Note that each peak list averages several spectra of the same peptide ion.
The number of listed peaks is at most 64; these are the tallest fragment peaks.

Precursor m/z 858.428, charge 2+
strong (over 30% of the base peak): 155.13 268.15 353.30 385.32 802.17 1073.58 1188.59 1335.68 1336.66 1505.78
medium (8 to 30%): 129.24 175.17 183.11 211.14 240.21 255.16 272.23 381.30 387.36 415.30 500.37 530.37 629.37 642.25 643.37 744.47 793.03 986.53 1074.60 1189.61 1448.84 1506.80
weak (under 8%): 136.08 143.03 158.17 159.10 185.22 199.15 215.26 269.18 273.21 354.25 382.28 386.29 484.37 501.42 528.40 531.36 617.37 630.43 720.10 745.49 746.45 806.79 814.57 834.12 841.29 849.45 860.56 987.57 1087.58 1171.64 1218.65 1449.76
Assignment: LPGIFDSEIDEDIPR - 99%
Formula: C76H118N18O27
Monoisotopic mass: 1714.8414 Da
Marked peaks:
1335.68,y11
802.17,y14++
268.15,b3
1073.58,y9
1188.59,y10
385.32,y3
1336.66,y11 M+1
353.30,a4
1505.78,y13
272.23,y2
629.37,y5
1074.60,y9 M+1
1189.61,y10 M+1
744.47,y6
500.37,y4
1506.80,y13 M+1
986.53,y8
183.11,a2
240.21,a3
175.17,y1
381.30,b4
211.14,b2
255.16,y2-NH3
793.03,y14-H2O++
643.37,b6
1448.84,y12
630.43,y5 M+1
386.29,y3 M+1
528.40,b5
987.57,y8 M+1
745.49,y6 M+1
1449.76,y12 M+1
501.42,y4 M+1
382.28,b4 M+1
1171.64,y10-NH3
1087.58,b10
158.17,y1-NH3
849.45,p-H2O++

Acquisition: organism=Zea mays. Fragmentation was done with HCD. Low-resolution MS/MS; allow 0.5 m/z on fragment masses.